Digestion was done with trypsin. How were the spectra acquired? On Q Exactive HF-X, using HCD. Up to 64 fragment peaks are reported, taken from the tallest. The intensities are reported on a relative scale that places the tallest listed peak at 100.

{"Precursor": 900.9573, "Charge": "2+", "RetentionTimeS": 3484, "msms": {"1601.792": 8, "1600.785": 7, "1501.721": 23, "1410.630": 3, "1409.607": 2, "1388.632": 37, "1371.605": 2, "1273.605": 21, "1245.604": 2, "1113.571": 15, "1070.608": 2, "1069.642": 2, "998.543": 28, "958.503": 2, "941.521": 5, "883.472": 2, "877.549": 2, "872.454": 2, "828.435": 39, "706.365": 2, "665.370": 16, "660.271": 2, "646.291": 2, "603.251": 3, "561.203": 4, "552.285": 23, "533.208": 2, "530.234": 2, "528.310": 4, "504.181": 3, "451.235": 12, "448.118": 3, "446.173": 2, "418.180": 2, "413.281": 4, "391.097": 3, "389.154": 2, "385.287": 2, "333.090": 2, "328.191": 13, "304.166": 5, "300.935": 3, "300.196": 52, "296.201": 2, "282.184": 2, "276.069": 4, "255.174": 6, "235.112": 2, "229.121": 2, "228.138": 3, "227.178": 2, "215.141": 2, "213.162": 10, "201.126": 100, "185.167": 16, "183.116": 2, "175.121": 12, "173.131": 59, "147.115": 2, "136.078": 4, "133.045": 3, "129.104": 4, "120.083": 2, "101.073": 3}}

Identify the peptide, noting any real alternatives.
{"TVVLDC(cam)DGIYLTFER": "99%"}

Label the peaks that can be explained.
120.08 imm F
133.05 imm C(cam)
136.08 imm Y
173.13 a2+
175.12 y1+
183.12 b2-H2O+
185.17 int(VL-CO)
201.13 b2+
213.16 int(VL)
215.14 int(LT)
229.12 int(LD)
276.07 int(DC(cam))
282.18 b3-H2O+
300.20 b3+
304.17 y2+
328.19 int(VLD)
333.09 int(C(cam)DG)
385.29 a4+
389.15 int(LDC(cam))
391.10 int(DC(cam)D)
413.28 b4+
446.17 int(C(cam)DGI)
448.12 int(DC(cam)DG)
451.24 y3+
504.18 int(LDC(cam)D)
528.31 b5+
552.29 y4+
665.37 y5+
828.44 y6+
941.52 y7+
998.54 y8+
1113.57 y9+
1273.61 y10+
1371.61 y11-NH3+
1388.63 y11+
1501.72 y12+
1600.79 y13+
1601.79 y13+ isotope

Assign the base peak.
The ion b2+ gives the peak at m/z 201.126; it corresponds to the first 2 residues (TV), charge 1+.

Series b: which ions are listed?
b2, b3, b4 and b5.